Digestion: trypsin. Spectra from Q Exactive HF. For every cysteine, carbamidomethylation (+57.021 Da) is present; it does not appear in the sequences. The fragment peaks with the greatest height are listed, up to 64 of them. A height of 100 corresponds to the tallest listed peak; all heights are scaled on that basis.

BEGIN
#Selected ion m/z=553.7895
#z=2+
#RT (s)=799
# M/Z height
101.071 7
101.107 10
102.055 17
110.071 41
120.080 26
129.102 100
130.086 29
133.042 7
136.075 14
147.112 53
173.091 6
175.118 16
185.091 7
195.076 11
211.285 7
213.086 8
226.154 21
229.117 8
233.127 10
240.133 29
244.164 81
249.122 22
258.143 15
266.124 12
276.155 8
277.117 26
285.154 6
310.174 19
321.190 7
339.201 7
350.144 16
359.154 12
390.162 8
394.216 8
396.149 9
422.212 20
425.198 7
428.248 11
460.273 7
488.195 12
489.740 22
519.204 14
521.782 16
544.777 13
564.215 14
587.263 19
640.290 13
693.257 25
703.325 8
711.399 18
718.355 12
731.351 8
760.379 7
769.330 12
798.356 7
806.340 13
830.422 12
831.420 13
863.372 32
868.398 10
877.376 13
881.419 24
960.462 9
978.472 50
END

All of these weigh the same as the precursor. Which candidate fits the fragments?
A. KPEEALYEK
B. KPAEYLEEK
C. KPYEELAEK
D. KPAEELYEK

(C)

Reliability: 0.99
Assignments: {"a(1)": 101.107, "E immonium": 102.055, "y(1)-H2O": 129.102, "y(1)-NH3": 130.086, "Y immonium": 136.075, "y(1)": 147.112, "b(2)": 226.154, "y(2)-H2O": 258.143, "y(2)": 276.155, "PYE internal": 390.162, "y(4)": 460.273, "y(8)^2": 489.740, "PYEE internal": 519.204, "prec-H2O^2": 544.777, "PYEELA internal": 703.325, "y(6)": 718.355, "b(6)": 760.379, "b(7)": 831.420, "y(7)": 881.419, "b(8)": 960.462, "y(8)": 978.472}